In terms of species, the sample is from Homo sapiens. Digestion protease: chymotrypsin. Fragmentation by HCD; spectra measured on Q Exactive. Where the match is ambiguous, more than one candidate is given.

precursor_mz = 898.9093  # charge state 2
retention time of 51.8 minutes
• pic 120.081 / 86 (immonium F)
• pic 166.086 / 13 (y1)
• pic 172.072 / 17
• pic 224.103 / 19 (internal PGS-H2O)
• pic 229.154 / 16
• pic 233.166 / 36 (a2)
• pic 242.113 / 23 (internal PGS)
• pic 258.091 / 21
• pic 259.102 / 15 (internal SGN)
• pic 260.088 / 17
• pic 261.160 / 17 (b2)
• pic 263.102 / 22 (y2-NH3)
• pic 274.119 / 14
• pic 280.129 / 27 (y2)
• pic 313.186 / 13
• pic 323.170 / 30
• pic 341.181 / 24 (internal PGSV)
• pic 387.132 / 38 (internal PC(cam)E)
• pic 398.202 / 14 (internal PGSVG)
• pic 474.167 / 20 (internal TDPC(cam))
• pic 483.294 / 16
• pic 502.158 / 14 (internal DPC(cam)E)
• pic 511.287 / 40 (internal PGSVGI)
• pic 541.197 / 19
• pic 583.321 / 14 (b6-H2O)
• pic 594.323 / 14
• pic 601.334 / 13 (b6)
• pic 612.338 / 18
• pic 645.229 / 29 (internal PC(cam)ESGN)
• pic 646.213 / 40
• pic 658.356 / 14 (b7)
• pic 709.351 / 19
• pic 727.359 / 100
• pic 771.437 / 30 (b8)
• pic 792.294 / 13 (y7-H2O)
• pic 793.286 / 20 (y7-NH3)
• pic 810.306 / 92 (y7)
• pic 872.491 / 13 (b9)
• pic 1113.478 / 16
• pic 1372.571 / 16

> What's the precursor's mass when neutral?
Applying (m/z − 1.00728) × 2 yields 1795.804 Da.

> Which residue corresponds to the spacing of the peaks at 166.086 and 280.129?
The separation is 114.043, consistent with asparagine (N) at residue mass 114.043.

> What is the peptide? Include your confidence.
FLPGSVGITDPC(cam)ESGNF, firm

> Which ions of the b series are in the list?
b2, b6, b7, b8 and b9.